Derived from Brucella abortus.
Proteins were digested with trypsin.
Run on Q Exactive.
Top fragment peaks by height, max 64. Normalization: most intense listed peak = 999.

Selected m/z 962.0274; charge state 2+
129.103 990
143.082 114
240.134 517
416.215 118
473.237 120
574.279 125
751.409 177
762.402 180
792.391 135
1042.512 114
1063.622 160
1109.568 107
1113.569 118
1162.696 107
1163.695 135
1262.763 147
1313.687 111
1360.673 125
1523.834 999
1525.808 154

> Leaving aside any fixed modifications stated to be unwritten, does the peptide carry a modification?
No, none.

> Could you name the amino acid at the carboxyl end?
Lysine (K)

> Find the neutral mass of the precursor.
Applying (m/z − 1.00728) × 2 yields 1922.040 Da.

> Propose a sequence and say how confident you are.
AAEKPISLAHIAFTGPDGK (99%)

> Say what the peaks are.
129.103 = y1-H2O, 143.082 = b2, 416.215 = y4, 473.237 = y5, 574.279 = y6, 792.391 = y8, 1113.569 = y11, 1313.687 = y13, 1523.834 = y15

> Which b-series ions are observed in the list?
b2.

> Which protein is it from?
Thiol:disulfide interchange protein, hypothetical (BruAb1_1956, Q57AS4), residues 90 to 108.

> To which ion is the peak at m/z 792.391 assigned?
m/z 792.391 corresponds to y8, i.e. the last 8 residues (AFTGPDGK), charge 1+.

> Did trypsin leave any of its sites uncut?
None present.